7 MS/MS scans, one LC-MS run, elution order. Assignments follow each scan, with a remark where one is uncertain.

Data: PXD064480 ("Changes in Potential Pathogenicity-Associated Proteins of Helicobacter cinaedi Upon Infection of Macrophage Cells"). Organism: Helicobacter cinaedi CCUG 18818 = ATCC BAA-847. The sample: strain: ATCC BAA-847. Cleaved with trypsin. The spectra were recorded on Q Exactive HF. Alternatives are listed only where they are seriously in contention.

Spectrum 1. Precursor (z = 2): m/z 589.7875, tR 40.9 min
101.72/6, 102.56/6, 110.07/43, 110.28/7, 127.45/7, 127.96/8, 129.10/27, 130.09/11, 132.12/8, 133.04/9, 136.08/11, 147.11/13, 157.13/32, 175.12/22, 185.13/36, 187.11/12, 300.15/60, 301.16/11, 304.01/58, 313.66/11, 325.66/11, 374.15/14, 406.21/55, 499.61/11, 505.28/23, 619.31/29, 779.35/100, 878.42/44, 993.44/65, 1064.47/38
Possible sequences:
- IADVC(+57.02)NVGSSR selected as M+1 | high, 99%
Peak assignments: 133.04 immonium C(cam); 157.13 a2; 175.12 y1; 185.13 b2; 300.15 b3; 374.15 internal VC(+57.02)N; 406.21 y4; 505.28 y5; 619.31 y6; 779.35 y7; 878.42 y8; 993.44 y9; 1064.47 y10

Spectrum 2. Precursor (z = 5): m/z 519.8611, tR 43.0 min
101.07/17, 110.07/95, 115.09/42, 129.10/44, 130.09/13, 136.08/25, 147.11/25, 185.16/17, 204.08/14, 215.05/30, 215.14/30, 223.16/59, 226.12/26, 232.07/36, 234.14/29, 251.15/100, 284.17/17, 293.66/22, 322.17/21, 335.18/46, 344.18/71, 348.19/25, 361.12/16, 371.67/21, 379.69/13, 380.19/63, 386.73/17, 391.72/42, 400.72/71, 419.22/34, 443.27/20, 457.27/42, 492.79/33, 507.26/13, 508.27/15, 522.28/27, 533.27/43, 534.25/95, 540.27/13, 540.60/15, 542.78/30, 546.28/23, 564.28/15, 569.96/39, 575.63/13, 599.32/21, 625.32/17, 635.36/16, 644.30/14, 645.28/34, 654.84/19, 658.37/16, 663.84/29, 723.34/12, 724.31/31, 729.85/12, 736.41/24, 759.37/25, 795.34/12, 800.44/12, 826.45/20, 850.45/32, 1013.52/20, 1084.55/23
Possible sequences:
- HLPTHTLIAQDSAHNAQPQN(+0.98)ANSK selected as M+1 | medium, 75%
- HLPTHTLIAQDSAHNAQPQ(+0.98)NANSK selected as M+1 | very low, 10%
Peak assignments (best match): 101.07 immonium Q; 110.07 immonium H; 129.10 y1-H2O; 130.09 y1-NH3; 147.11 y1; 215.14 internal TL; 223.16 a2; 226.12 internal QP; 234.14 y2; 251.15 b2; 293.66 b5++; 335.18 b6-H2O++; 344.18 b6++; 348.19 y3; 371.67 y7-NH3++; 380.19 y7++; 391.72 b7-H2O++; 400.72 b7++; 419.22 y4; 457.27 b8++; 492.79 b9++; 508.27 b14+++; 534.25 y5; 546.28 b15+++; 569.96 b16+++; 644.30 y6-H2O; 645.28 y6-NH3; 759.37 y7; 800.44 b7

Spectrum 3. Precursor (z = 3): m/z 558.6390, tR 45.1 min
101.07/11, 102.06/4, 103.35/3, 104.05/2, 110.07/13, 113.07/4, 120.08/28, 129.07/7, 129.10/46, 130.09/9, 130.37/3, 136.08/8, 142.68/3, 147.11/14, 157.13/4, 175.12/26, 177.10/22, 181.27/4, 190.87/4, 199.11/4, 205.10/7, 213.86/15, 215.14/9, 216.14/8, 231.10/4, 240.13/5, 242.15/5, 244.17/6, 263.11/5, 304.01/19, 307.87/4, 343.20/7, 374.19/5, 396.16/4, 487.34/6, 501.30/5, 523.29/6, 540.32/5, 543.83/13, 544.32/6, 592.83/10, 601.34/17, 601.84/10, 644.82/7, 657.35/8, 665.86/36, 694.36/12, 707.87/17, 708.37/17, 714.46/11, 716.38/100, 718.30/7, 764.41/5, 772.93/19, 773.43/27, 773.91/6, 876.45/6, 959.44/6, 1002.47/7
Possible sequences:
- GAITEDRTDLNALKR selected as M+1 | high, 99%
Peak assignments: 101.07 a2; 102.06 immonium E; 129.07 b2; 175.12 y1; 215.14 internal IT; 231.10 internal TE; 242.15 b3; 343.20 b4; 487.34 y4; 543.83 y9++; 592.83 y10-NH3++; 601.34 y10++; 657.35 y11-NH3++; 665.86 y11++; 707.87 y12-NH3++; 708.37 y12-NH3++ M+1; 714.46 y6; 716.38 y12++; 764.41 y13-NH3++; 772.93 y13++; 773.43 y13++ M+1; 959.44 b9

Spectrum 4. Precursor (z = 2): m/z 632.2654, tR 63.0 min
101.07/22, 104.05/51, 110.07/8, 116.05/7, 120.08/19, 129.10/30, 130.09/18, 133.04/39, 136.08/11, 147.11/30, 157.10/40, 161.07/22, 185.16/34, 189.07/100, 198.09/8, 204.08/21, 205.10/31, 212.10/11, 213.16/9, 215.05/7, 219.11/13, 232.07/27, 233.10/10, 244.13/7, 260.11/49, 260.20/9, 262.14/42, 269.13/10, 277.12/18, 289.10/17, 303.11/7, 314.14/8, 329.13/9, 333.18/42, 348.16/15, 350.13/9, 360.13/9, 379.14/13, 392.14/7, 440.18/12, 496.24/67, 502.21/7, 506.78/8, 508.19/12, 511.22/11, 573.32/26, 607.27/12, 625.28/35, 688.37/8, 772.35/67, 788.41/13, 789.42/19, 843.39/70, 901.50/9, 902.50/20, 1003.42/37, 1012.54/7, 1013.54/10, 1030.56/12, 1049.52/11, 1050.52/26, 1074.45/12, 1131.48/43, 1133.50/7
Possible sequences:
- MGAC(+57.02)AFEYADK selected as M+1 | high, 99%
Peak assignments: 104.05 immonium M; 120.08 immonium F; 129.10 y1-H2O; 130.09 y1-NH3; 133.04 immonium C(cam); 136.08 immonium Y; 147.11 y1; 161.07 a2; 189.07 b2; 204.08 internal AC(+57.02)-CO; 219.11 internal AF; 232.07 internal AC(+57.02); 244.13 y2-H2O; 260.11 b3; 262.14 y2; 289.10 internal GAC(+57.02); 303.11 internal AC(+57.02)A; 333.18 y3; 348.16 internal AFE; 350.13 internal YAD; 360.13 internal GAC(+57.02)A; 379.14 internal C(+57.02)AF; 440.18 internal FEY; 496.24 y4; 502.21 y8++; 508.19 internal C(+57.02)AFE; 511.22 internal AFEY; 607.27 y5-H2O; 625.28 y5; 772.35 y6; 843.39 y7; 1003.42 y8; 1074.45 y9; 1131.48 y10

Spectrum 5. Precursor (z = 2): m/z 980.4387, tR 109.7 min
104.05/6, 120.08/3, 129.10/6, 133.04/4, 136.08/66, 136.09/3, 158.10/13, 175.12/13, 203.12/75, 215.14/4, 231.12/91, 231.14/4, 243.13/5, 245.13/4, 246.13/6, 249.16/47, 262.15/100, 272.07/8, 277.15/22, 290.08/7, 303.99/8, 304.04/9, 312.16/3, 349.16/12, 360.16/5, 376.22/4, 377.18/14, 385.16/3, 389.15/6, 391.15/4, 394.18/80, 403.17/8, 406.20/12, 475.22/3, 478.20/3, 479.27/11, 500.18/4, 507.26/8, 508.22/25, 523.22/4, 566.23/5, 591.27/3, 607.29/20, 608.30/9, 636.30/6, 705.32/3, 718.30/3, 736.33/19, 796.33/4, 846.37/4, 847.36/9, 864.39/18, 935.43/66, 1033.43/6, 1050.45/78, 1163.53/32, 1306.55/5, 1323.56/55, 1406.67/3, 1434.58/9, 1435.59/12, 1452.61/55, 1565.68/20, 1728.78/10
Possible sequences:
- MVYIEC(+57.02)IDAQEVMDSR selected as M+1 | high, 99%
Peak assignments: 104.05 immonium M; 133.04 immonium C(cam); 136.08 immonium Y; 175.12 y1; 203.12 a2; 215.14 internal IE-CO; 231.12 b2; 243.13 internal IE; 245.13 y2-NH3; 249.16 internal YI-CO; 262.15 y2; 272.07 internal EC(+57.02)-H2O; 277.15 internal YI; 290.08 internal EC(+57.02); 360.16 y3-NH3; 376.22 internal VYI; 377.18 y3; 385.16 internal IEC(+57.02)-H2O; 389.15 internal C(+57.02)ID; 394.18 b3; 403.17 internal IEC(+57.02); 406.20 internal YIE; 479.27 a4; 507.26 b4; 508.22 y4; 566.23 internal YIEC(+57.02); 607.29 y5; 636.30 b5; 718.30 y12-NH3++; 736.33 y6; 796.33 b6; 846.37 y7-H2O; 847.36 y7-NH3; 864.39 y7; 935.43 y8; 1033.43 y9-NH3; 1050.45 y9; 1163.53 y10; 1306.55 y11-NH3; 1323.56 y11; 1435.59 y12-NH3; 1452.61 y12; 1565.68 y13

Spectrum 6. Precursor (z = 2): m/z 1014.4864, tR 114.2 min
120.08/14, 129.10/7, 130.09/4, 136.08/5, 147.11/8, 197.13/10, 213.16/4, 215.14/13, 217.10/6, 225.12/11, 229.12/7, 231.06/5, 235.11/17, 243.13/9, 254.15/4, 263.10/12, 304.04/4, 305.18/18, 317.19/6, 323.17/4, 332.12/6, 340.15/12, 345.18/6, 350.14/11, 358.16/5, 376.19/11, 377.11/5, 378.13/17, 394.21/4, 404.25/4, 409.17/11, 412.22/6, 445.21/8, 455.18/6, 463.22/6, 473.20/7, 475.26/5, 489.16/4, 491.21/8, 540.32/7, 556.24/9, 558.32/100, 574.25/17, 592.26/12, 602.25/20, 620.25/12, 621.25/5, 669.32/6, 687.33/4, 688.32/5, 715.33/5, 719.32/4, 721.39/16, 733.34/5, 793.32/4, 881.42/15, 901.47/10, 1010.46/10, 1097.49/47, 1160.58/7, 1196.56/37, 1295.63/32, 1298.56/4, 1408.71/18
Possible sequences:
- ELDN(+0.98)FIVVSEC(+57.02)YPGVSAK | fairly high, 90%
Peak assignments: 120.08 immonium F; 129.10 y1-H2O; 130.09 y1-NH3; 136.08 immonium Y; 147.11 y1; 213.16 internal IV; 215.14 a2; 225.12 b2-H2O; 229.12 internal LD; 231.06 internal DN(+0.98); 235.11 internal N(+0.98)F-CO; 243.13 b2; 254.15 internal PGV; 263.10 internal N(+0.98)F; 305.18 y3; 340.15 b3-H2O; 358.16 b3; 376.19 internal N(+0.98)FI; 377.11 internal SEC(+57.02); 378.13 internal DN(+0.98)F; 404.25 y4; 412.22 internal PGVSA; 455.18 b4-H2O; 475.26 internal N(+0.98)FIV; 491.21 internal LDN(+0.98)F; 540.32 y6-H2O; 558.32 y6; 592.26 a5; 602.25 b5-H2O; 620.25 b5; 715.33 b6-H2O; 721.39 y7; 733.34 b6; 881.42 y8; 1010.46 y9; 1097.49 y10; 1196.56 y11; 1295.63 y12; 1408.71 y13

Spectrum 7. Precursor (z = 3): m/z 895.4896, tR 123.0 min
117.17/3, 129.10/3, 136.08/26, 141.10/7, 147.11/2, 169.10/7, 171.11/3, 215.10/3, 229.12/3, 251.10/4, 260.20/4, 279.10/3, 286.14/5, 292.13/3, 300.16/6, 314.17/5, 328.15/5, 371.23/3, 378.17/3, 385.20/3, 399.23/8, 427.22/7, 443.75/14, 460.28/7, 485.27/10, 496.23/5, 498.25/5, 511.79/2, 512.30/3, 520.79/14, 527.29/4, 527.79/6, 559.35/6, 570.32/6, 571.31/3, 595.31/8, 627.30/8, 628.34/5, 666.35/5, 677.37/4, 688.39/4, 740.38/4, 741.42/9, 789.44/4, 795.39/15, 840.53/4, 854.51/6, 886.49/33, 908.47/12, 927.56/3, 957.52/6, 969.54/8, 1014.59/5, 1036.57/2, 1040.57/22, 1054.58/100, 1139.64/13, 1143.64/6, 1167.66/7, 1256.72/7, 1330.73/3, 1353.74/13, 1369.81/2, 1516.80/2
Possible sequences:
- NKGVQTLLDAVVDYLPAPTEVAEIK selected as M+1 | high, 99%
Peak assignments: 129.10 y1-H2O; 136.08 immonium Y; 141.10 internal PA-CO; 147.11 y1; 169.10 internal PA; 171.11 internal AV; 215.10 internal VD; 229.12 internal LD; 251.10 internal DY-CO; 260.20 y2; 279.10 internal DY; 286.14 internal DAV; 300.16 internal LDA; 314.17 internal VVD; 328.15 internal PTE; 371.23 y3-H2O; 378.17 internal VDY; 399.23 b4; 427.22 internal PTEV; 443.75 y8++; 460.28 y4; 485.27 b9++; 498.25 internal PTEVA; 511.79 b10-H2O++; 520.79 b10++; 527.29 b5; 527.79 y10++; 559.35 y5; 570.32 b11++; 595.31 internal PAPTEV; 627.30 internal PTEVAE; 628.34 b6; 677.37 b13++; 688.39 y6; 741.42 b7; 789.44 y7; 854.51 b8; 886.49 y8; 957.52 y9; 969.54 b9; 1036.57 y10-H2O; 1040.57 b10; 1054.58 y10; 1139.64 b11; 1167.66 y11; 1330.73 y12; 1353.74 b13; 1516.80 b14